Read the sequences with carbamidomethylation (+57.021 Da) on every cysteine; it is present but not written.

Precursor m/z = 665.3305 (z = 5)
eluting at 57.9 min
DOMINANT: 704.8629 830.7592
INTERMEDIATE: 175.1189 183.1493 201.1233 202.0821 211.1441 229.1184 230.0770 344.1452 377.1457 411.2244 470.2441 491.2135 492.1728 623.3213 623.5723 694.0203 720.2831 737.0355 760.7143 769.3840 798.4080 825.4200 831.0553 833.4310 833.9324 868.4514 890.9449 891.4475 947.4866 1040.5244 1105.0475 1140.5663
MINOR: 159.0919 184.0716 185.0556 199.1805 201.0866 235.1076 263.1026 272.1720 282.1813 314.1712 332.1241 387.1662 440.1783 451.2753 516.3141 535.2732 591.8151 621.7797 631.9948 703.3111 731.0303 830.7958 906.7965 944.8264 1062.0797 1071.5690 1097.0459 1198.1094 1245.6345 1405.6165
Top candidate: NDFDLDLPIAEWLDKEPELHEETLRER
Confidence: 0.99
Other contenders: none found
Precursor mass error: +0.2 ppm | Explained intensity: 79% | Bonds covered: 18 of 26 | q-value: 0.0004 | Protein's organism: Escherichia coli | Observed mass: 3321.616 Da
Interpreted peaks: 159.0919: W immonium | 175.1189: y1 | 183.1493: internal LP-CO | 201.0866: internal AE | 201.1233: internal DL-CO | 202.0821: a2 | 211.1441: internal LP | 229.1184: internal DL | 230.0770: b2 | 235.1076: internal DF-CO | 263.1026: internal DF | 282.1813: internal PIA | 314.1712: internal IAE | 344.1452: internal DLD | 377.1457: b3 | 387.1662: internal AEW | 411.2244: internal PIAE | 470.2441: y11+++ | 491.2135: internal DFDL | 492.1728: b4 | 535.2732: y8++ | 591.8151: y9++ | 631.9948: y15+++ | 694.0203: y16+++ | 704.8629: y11++ | 720.2831: b6 | 737.0355: y17+++ | 760.7143: y18+++ | 769.3840: y12++ | 798.4080: y19+++ | 830.7592: y20+++ | 833.4310: y13++ | 833.9324: y13++ isotope | 868.4514: y21+++ | 890.9449: y14++ | 891.4475: y14++ isotope | 906.7965: y22+++ | 947.4866: y15++ | 1040.5244: y16++ | 1105.0475: y17++ | 1140.5663: y18++ | 1245.6345: y20++

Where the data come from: This sample is of Escherichia coli origin. Sample details: run type: fraction series; strain: K12; material: affinity pull-down eluate from cell lysate; genotype: SPA-tagged nusG; treatment: anti-FLAG pull-down, bait NusG; extract: sulfo-SDA crosslinked tryptic peptides, peptide size exclusion fraction; fraction: SEC fraction 06. The protease here was trypsin. Run on Orbitrap Fusion Lumos.